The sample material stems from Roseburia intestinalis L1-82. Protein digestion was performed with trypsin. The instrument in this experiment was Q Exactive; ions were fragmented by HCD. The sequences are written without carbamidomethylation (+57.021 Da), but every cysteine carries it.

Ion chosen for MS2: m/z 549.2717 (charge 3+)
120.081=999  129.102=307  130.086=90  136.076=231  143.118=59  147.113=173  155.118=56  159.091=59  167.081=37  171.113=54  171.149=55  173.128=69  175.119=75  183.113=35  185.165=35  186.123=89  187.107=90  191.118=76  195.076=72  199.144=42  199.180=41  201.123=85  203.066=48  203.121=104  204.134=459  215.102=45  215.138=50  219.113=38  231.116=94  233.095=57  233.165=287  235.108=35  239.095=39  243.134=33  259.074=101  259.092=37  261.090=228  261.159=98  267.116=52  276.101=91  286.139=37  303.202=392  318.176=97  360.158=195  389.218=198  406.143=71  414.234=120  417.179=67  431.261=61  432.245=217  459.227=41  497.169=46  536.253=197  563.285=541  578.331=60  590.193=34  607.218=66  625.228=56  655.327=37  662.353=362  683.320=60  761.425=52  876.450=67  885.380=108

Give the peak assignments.
F immonium = 120.081 | y1-H2O = 129.102 | y1-NH3 = 130.086 | y1 = 147.113 | int(VV-CO) = 171.149 | y2-H2O = 186.123 | y2-NH3 = 187.107 | int(VV) = 199.144 | int(SD) = 203.066 | int(VM-CO) = 203.121 | y2 = 204.134 | int(DV) = 215.102 | int(VM) = 231.116 | int(ME-CO) = 233.095 | a2 = 233.165 | int(FS) = 235.108 | int(ME) = 261.090 | b2 = 261.159 | int(QM(ox)) = 276.101 | int(EVG) = 286.139 | y3 = 303.202 | int(VME) = 360.158 | b3 = 389.218 | y4-H2O = 414.234 | int(MEVG) = 417.179 | y4 = 432.245 | int(VVME) = 459.227 | int(M(ox)FSD) = 497.169 | b4 = 536.253 | y5 = 563.285 | a5 = 655.327 | y6 = 662.353 | b5 = 683.320 | y7 = 761.425 | y8 = 876.450 | b7 = 885.380

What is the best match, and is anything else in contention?
FIQM(ox)FSDVVMEVGK
Chance of being right: 99%
Other possibilities: n/a

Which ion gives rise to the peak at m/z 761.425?
It is y7 at m/z 761.425: the last 7 residues (VVMEVGK), charge 1+.